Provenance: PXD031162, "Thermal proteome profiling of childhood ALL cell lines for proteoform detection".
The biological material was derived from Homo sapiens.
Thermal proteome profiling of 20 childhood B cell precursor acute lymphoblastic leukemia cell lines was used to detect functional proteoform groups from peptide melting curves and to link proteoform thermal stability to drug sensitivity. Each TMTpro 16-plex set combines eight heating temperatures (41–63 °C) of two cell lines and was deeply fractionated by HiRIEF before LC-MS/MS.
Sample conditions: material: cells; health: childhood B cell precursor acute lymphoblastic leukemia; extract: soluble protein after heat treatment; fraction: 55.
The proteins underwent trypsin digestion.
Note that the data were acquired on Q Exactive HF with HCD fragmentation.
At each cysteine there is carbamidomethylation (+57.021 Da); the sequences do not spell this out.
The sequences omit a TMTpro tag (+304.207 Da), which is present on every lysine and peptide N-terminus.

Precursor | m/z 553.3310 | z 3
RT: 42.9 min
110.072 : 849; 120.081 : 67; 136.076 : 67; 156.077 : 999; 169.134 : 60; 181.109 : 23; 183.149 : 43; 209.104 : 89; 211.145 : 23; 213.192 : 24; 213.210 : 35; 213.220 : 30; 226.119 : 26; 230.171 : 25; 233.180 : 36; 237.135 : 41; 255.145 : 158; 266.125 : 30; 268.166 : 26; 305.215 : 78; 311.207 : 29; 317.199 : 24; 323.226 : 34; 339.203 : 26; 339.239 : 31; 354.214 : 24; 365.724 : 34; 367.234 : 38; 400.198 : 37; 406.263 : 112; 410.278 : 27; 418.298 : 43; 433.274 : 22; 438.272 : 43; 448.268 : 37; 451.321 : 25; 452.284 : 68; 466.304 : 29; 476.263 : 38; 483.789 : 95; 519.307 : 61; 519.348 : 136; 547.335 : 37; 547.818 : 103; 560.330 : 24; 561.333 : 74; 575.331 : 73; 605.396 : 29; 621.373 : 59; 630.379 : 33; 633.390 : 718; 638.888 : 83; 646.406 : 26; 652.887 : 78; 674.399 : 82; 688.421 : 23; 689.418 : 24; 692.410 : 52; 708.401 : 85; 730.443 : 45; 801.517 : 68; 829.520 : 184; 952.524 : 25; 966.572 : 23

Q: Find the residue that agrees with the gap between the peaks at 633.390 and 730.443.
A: Observed 97.053, residue mass 97.053, matched to proline (P).

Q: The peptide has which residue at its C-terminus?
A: The residue is histidine (H).

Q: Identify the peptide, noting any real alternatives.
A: TLNPVHAGPIVVH [very high]

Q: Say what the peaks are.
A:
110.07: Imm-H
156.08: y1
181.11: internal-HA-28
183.15: internal-PI-28
209.10: internal-HA
211.15: internal-PI
226.12: internal-AGP
237.14: y2-18
255.15: y2
266.13: internal-HAG
268.17: internal-GPI
305.22: cleaved tag
339.20: internal-AGPI
354.21: y3
367.23: internal-GPIV
406.26: b1
483.79: b6^2
519.31: b7^2
519.35: b2
547.82: b8^2
605.40: a3
621.37: y6
633.39: b3
652.89: b10^2
692.41: y7
730.44: b4
966.57: b6

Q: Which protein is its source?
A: Receptor-type tyrosine-protein phosphatase epsilon (PTPRE, P23469), residues 322 to 334.

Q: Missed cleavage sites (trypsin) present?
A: Missed sites: 0.

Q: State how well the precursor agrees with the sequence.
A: Error in ppm: +4.6 (calculated m/z 553.3285).

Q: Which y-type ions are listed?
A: y1, y2, y3, y6 and y7.